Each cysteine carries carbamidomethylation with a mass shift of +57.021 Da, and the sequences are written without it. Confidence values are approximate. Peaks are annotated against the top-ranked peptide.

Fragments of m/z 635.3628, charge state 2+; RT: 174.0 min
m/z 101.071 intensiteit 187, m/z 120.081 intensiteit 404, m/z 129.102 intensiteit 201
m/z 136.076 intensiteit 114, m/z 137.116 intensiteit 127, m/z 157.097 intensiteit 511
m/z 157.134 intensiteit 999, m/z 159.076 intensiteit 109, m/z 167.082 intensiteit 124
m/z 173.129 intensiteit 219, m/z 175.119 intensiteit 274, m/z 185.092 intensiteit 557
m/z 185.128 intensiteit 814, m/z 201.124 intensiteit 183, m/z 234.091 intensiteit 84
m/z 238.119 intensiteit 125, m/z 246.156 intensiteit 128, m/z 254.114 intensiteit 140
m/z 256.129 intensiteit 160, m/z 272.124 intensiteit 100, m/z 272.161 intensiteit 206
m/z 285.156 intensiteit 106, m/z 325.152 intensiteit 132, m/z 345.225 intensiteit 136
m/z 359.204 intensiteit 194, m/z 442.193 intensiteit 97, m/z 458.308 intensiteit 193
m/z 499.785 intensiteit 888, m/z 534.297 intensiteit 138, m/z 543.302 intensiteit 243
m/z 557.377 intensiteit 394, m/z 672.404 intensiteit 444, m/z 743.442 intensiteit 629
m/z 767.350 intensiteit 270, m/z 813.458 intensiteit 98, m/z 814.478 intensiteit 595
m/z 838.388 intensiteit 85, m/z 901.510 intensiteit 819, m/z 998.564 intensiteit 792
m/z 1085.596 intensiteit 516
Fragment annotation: y(1) = 175.119, y(2) = 246.156, y(3) = 345.225, y(4) = 458.308, y(5) = 557.377, y(6) = 672.404, y(7) = 743.442, y(8) = 814.478, y(9) = 901.510, y(10) = 998.564, y(10)^2+ = 499.785, y(11) = 1085.596, y(11)^2+ = 543.302, b(2) = 185.128, b(3) = 272.161, y(11)-H2O^2+ = 534.297, a(2) = 157.134, int. SP-CO = 157.097, int. SA = 159.076, int. SP-H2O = 167.082, int. IS-CO = 173.129, int. SP = 185.092, int. IS = 201.124, int. PSA-H2O = 238.119, int. SPS-H2O = 254.114, int. PSA = 256.129, int. SPS = 272.124, int. PSAAD = 442.193
Interpretation: AISPSAADVLVAR, firm, 99%
Chemical formula: C55H96N16O18
Cleavages seen: 11 of 12
Source protein: Tether containing UBX domain for GLUT4 (ASPSCR1, Q9BZE9)
Order not fixed by the main ion series: A1-I2

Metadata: In terms of species, the sample is from Homo sapiens. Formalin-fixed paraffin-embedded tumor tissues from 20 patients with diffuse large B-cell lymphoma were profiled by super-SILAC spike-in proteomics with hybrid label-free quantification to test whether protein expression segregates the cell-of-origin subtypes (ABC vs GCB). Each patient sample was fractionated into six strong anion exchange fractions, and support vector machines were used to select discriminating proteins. Experimental condition: material: formalin-fixed paraffin-embedded tumor tissue; clinical group: diffuse large B-cell lymphoma; mixed: patient tumor and super-SILAC cell line standard; extract: tryptic peptides, strong anion exchange fractionation. Fragmentation by HCD.